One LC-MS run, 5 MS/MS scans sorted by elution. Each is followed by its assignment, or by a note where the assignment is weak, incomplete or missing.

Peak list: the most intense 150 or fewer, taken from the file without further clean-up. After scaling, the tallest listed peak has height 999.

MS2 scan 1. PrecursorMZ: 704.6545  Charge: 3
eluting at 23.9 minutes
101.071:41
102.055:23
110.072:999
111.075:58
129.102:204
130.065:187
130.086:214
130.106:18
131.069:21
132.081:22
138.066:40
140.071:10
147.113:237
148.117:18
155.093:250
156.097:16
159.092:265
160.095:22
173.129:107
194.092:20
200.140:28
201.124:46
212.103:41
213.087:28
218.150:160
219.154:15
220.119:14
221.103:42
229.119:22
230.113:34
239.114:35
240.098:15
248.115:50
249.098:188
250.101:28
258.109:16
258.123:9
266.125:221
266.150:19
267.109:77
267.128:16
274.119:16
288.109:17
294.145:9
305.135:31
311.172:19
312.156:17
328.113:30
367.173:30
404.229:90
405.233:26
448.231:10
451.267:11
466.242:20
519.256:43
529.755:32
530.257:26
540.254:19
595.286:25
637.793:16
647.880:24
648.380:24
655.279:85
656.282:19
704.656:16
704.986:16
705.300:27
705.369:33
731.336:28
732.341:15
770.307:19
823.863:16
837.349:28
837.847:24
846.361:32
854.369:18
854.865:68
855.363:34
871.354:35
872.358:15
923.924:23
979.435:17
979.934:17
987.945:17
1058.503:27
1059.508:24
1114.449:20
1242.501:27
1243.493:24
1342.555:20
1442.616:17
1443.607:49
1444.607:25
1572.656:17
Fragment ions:
ion	m/z
y1	147.113
y2	218.150
y3	404.229
y4	519.256
y6	731.336
y9	1058.503
y9^2	529.755
y11^2	637.793
y14^2	823.863
y16^2	923.924
y17^2	987.945
b2	266.125
b3	367.173
b4	466.242
b5	595.286
b15^2	854.865
y1-18	129.102
y1-17	130.086
y2-18	200.140
y2-17	201.124
y17-17^2	979.435
b2-18	248.115
b2-17	249.098
b4-18	448.231
precursor^3	704.656
internal NP	212.103
internal PD	213.087
internal VE	229.119
internal QT	230.113
internal EQ-18	240.098
internal EQ	258.109
internal WA	258.123
internal PDD	328.113
immonium Q	101.071
immonium E	102.055
immonium H	110.072
immonium W	159.092
immonium H iso1	111.075
y1-18 iso1	130.106
y1 iso1	148.117
immonium W iso1	160.095
y2 iso1	219.154
b2-17 iso1	250.101
b2 iso1	267.128
y3 iso1	405.233
y9^2 iso1	530.257
precursor^3 iso1	704.986
y6 iso1	732.341
b15^2 iso1	855.363
y17-17^2 iso1	979.934
y9 iso1	1059.508
Putative peptide: HQTVEQN(deam)TDGRNPDDWAK (confidence 70%) or HQTVEQ(deam)NTDGRNPDDWAK (confidence 25%)
The peaks do not settle the modification site.
Protein match: Serotransferrin (TF, P27425) | Taxon: Equus caballus | Observed mass: 2110.942 Da

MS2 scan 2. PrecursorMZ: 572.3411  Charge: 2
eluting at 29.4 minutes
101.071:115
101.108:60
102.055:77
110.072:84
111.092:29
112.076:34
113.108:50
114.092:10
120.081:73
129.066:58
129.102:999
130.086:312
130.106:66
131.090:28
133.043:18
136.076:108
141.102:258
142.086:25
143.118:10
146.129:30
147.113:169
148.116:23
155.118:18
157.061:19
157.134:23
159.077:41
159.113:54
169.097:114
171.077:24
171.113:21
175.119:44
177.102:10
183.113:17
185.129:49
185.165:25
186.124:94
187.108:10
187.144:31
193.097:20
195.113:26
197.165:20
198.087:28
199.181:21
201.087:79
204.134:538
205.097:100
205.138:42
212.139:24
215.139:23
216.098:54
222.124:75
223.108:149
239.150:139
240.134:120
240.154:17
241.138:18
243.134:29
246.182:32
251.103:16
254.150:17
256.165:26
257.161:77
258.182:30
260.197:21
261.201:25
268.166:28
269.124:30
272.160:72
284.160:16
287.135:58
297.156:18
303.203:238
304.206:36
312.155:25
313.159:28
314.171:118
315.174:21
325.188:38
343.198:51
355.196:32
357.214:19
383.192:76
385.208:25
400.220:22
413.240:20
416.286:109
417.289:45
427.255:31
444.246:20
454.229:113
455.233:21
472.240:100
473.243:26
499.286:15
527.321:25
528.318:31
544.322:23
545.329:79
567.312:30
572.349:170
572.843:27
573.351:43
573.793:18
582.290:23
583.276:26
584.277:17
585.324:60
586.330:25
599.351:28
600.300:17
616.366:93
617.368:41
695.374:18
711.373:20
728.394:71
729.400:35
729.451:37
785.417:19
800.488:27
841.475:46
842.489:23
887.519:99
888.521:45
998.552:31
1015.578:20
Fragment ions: none made
Putative peptide: unidentified
Observed mass: 1142.668 Da

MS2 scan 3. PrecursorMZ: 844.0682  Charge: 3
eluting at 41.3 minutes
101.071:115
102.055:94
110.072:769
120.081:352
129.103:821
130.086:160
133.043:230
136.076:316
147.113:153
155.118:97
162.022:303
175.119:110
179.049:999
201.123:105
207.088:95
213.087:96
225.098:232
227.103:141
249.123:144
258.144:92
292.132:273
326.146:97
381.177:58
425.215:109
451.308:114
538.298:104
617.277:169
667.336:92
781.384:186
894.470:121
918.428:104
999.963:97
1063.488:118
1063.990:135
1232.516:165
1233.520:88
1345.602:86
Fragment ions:
ion	m/z
y1	179.049
y2	292.132
b2	225.098
b3	326.146
b4	425.215
b5	538.298
b6	667.336
b7	781.384
b8	894.470
b18^2	1063.488
b2-18	207.088
internal TV	201.123
immonium Q	101.071
immonium E	102.055
immonium H	110.072
immonium C(cam)	133.043
immonium Y	136.076
b18^2 iso1	1063.990
Putative peptide: HSTVLENLPQEADRDEYQLLC(cam) (confidence 99%)
Modified residues: carbamidomethylation on C21 | Precursor mass error: +0.9 ppm | Observed mass: 2529.183 Da | Order taken from the database: H1-S2, P9-Q18

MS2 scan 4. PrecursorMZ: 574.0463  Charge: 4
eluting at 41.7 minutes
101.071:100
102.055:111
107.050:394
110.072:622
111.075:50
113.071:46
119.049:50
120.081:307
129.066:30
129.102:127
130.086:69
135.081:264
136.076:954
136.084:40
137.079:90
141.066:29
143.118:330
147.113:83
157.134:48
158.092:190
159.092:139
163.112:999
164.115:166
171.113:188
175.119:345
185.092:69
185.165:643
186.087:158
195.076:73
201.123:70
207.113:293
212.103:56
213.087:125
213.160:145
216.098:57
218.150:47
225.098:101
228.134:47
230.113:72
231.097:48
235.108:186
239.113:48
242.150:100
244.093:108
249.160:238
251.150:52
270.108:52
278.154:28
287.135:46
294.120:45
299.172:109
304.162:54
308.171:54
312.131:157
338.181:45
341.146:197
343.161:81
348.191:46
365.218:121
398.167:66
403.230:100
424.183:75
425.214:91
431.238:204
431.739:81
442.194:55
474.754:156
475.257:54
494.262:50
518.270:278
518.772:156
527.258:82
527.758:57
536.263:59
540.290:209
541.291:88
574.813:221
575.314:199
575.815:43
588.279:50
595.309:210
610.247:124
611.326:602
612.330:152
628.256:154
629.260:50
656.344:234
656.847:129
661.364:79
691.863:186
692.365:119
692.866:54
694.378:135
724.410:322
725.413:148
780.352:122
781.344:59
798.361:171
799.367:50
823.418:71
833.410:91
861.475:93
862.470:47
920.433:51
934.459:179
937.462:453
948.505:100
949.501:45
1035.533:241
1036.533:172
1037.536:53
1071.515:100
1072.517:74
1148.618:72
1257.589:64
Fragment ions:
ion	m/z
y1	175.119
y2	304.162
y3	403.230
y4	540.290
y5	611.326
y6	724.410
y7	861.475
y7^2	431.238
y8	948.505
y8^2	474.754
y9	1035.533
y9^2	518.270
y10	1148.618
y11^2	656.344
y12^2	691.863
b2	213.087
b3	341.146
b4	442.194
b6	628.256
b8	798.361
y1-17	158.092
y2-17	287.135
b2-18	195.076
b4-18	424.183
b6-18	610.247
b8-18	780.352
b8-17	781.344
b16-17^2	833.410
b18-17^2	937.462
a2	185.092
internal GL-28	143.118
internal GL	171.113
internal LS	201.123
internal AY-28	207.113
internal QT-18	212.103
internal DQ-28	216.098
internal SH	225.098
internal GLG	228.134
internal QT	230.113
internal TE	231.097
internal AY	235.108
internal GLA	242.150
internal DQ	244.093
internal HI	251.150
internal SSH-18	294.120
internal AHV	308.171
internal SSH	312.131
internal SHI	338.181
internal LAY	348.191
internal LSSH	425.214
immonium Q	101.071
immonium E	102.055
immonium H	110.072
immonium Y	136.076
immonium H iso1	111.075
immonium Y iso1	137.079
y7^2 iso1	431.739
y8^2 iso1	475.257
y9^2 iso1	518.772
y4 iso1	541.291
y5 iso1	612.330
b6 iso1	629.260
y11^2 iso1	656.847
y12^2 iso1	692.365
y12^2 iso2	692.866
y6 iso1	725.413
b8 iso1	799.367
y8 iso1	949.501
y9 iso1	1036.533
y9 iso2	1037.536
Putative peptide: PDQTEGLGLAYLSSHIAHVER (confidence 99%)
Modified residues: none | Precursor mass error: +2.7 ppm | Protein match: Gelsolin (GSN, Q28372) | Taxon: Equus caballus | Observed mass: 2292.156 Da | Order taken from the database: P1-D2, E5-G6, L7-G8

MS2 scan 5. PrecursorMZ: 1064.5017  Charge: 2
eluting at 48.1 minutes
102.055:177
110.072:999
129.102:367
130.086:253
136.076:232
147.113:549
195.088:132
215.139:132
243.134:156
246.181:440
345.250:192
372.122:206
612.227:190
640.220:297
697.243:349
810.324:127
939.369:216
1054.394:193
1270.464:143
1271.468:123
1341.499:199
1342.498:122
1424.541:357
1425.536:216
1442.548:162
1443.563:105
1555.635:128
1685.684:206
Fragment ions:
ion	m/z
y1	147.113
y2	246.181
y3	345.250
b3	372.122
b5	640.220
b6	697.243
b7	810.324
b8	939.369
b9	1054.394
b11	1270.464
b12	1341.499
b13	1442.548
b14	1555.635
y1-18	129.102
y1-17	130.086
b13-18	1424.541
a5	612.227
internal HG	195.088
internal TL	215.139
internal IE	243.134
immonium E	102.055
immonium H	110.072
b11 iso1	1271.468
b12 iso1	1342.498
b13-18 iso1	1425.536
b13 iso1	1443.563
Putative peptide: C(pyrocam)EVMHGIEDSEATLEVVVK (confidence 70%)
Observed mass: 2126.989 Da

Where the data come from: The sample analysed here came from Equus caballus. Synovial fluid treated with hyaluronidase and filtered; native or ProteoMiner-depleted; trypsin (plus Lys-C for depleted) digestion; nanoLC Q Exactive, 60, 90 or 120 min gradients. Sample conditions: material: synovial fluid; extract: native (no depletion). The proteins underwent trypsin digestion. Spectra were acquired on Q Exactive.